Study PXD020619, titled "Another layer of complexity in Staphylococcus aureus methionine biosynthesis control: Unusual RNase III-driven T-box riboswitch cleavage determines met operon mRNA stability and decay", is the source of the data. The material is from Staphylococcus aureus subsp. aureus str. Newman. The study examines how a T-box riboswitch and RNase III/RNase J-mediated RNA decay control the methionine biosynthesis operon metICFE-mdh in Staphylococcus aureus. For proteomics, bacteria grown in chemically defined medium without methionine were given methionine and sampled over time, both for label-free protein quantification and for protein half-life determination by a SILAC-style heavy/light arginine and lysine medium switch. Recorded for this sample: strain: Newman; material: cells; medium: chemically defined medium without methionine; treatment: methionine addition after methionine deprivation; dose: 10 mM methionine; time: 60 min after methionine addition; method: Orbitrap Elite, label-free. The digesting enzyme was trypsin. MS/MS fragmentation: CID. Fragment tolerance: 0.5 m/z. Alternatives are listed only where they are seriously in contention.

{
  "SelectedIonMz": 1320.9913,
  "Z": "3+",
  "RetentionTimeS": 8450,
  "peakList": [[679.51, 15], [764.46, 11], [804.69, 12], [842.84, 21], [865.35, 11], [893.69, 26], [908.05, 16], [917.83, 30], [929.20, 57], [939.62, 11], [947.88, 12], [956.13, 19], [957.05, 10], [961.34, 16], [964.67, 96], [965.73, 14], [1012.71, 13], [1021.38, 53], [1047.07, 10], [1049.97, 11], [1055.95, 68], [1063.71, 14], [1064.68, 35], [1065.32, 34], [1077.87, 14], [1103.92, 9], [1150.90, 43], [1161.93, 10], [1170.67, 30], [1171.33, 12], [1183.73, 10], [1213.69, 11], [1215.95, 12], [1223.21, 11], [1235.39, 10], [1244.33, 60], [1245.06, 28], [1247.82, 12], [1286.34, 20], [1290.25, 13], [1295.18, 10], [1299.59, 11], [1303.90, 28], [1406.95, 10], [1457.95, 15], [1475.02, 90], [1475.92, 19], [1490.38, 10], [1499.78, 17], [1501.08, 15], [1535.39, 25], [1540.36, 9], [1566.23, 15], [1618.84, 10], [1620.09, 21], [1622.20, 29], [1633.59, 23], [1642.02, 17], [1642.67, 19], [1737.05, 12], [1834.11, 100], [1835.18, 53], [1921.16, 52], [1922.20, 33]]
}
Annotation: 679.51 -> y5; 865.35 -> b15++; 893.69 -> y7; 917.83 -> y16++; 929.20 -> b16++; 939.62 -> b8; 961.34 -> y17++; 964.67 -> y8; 965.73 -> y8 isotope; 1021.38 -> b18++; 1055.95 -> b19-H2O++; 1063.71 -> y9; 1064.68 -> b19++; 1150.90 -> y10; 1161.93 -> b21-H2O++; 1170.67 -> b21++; 1235.39 -> b22-H2O++; 1244.33 -> b22++; 1457.95 -> y13-NH3; 1475.02 -> y13; 1475.92 -> y13 isotope; 1490.38 -> b27-H2O++; 1622.20 -> y29-H2O++ or y14; 1642.02 -> b30++; 1737.05 -> y15; 1834.11 -> y16; 1835.18 -> y16 isotope; 1921.16 -> y17; 1922.20 -> y17 isotope
Proposed peptide: YLISSHTHPTADEIYQALSPDFPNISVATIYNNLR, probability 90%
Modifications: none
Calculated mass: 3959.9694 Da
Explained intensity: 66%
Bond coverage: 13 of 34
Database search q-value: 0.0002
Source protein: Peroxide-responsive repressor PerR (perR, Q9RQL3)
Neutral mass: 3959.952 Da